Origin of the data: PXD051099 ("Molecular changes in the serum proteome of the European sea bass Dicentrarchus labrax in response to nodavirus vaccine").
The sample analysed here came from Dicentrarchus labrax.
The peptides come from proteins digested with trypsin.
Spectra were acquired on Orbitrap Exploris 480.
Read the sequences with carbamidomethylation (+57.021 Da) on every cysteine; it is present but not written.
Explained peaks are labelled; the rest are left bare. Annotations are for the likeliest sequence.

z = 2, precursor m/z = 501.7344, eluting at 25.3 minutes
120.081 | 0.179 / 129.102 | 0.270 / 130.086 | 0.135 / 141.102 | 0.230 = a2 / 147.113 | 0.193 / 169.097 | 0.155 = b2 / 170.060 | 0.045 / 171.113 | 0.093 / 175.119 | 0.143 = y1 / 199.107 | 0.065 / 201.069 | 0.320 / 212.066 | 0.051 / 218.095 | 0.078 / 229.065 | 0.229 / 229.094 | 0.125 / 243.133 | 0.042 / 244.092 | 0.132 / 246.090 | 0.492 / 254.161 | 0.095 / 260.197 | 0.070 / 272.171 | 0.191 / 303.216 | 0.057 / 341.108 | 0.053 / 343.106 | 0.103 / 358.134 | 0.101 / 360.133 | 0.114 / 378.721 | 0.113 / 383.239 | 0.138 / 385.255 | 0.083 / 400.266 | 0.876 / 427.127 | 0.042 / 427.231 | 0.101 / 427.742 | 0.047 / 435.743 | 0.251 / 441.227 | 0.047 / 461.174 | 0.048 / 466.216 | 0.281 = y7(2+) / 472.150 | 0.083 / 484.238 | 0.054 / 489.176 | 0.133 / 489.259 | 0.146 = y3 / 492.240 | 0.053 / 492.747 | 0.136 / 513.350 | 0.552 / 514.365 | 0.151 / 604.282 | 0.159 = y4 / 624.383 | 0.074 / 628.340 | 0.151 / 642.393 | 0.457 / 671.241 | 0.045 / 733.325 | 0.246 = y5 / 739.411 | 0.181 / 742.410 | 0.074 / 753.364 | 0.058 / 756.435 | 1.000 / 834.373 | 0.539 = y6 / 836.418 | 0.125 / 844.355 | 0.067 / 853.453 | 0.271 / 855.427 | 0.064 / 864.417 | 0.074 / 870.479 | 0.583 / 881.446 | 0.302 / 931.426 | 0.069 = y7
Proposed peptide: APTEDWQR (prob. 0.99)
Mods: none; Monoisotopic mass: 1001.4567 Da; Mass error: -2.4 ppm; Cleavage: one end was not made by the enzyme